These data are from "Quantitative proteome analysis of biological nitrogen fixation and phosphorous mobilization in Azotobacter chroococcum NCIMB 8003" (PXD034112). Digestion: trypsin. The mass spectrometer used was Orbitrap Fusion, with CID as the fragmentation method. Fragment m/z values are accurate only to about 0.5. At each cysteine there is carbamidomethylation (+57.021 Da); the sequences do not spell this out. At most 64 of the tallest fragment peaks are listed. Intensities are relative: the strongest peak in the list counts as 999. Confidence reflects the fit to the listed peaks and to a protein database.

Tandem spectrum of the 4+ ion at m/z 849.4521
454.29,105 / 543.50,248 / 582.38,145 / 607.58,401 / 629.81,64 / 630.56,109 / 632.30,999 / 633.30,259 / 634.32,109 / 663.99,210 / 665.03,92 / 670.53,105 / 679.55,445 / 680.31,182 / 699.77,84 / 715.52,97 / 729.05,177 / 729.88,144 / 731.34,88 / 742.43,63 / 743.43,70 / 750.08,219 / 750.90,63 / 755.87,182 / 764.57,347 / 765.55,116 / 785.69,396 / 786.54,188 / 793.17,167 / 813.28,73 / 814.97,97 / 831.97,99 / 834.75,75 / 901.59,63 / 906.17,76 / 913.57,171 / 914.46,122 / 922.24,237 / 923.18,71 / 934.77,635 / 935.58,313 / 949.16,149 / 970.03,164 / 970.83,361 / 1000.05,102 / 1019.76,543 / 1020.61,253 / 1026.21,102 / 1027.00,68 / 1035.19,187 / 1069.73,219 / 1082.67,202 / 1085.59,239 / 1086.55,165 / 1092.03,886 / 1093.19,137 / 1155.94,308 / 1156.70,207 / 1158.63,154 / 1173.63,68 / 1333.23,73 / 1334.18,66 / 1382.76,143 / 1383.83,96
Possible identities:
1. TDTHWTPYGAQVVAGQLATAIKPSGLVPESGSR, confident
Mods: none
Precursor error: +14.0 ppm
Explained intensity: 62%
Backbone bonds with an ion: 14 of 32
Matched peaks:
454.29,105 n/a / 543.50,248 y11^2+ / 582.38,145 n/a / 607.58,401 y12^2+ / 629.81,64 b11^2+ / 630.56,109 n/a / 632.30,999 y6 / 633.30,259 y6 isotope / 634.32,109 n/a / 663.99,210 y13^2+ / 665.03,92 n/a / 670.53,105 n/a / 679.55,445 b12^2+ / 680.31,182 n/a / 699.77,84 n/a / 715.52,97 n/a / 729.05,177 b13^2+ / 729.88,144 n/a / 731.34,88 y7 / 742.43,63 b6 / 743.43,70 n/a / 750.08,219 y15^2+ or y23-18^3+ / 750.90,63 n/a / 755.87,182 n/a / 764.57,347 b14^2+ / 765.55,116 n/a / 785.69,396 y16^2+ / 786.54,188 n/a / 793.17,167 b15^2+ / 813.28,73 n/a / 814.97,97 n/a / 831.97,99 n/a / 834.75,75 n/a / 901.59,63 y9 / 906.17,76 y18^2+ / 913.57,171 b17^2+ / 914.46,122 n/a / 922.24,237 n/a / 923.18,71 n/a / 934.77,635 y19^2+ / 935.58,313 n/a / 949.16,149 b18^2+ / 970.03,164 y20^2+ / 970.83,361 n/a / 1000.05,102 n/a / 1019.76,543 y21^2+ / 1020.61,253 n/a / 1026.21,102 b20-18^2+ or b30^3+ / 1027.00,68 n/a / 1035.19,187 b20^2+ / 1069.73,219 n/a / 1082.67,202 b21-18^2+ / 1085.59,239 y11 / 1086.55,165 y11 isotope / 1092.03,886 b21^2+ / 1093.19,137 n/a / 1155.94,308 b22^2+ / 1156.70,207 n/a / 1158.63,154 n/a / 1173.63,68 n/a / 1333.23,73 n/a / 1334.18,66 n/a / 1382.76,143 n/a / 1383.83,96 n/a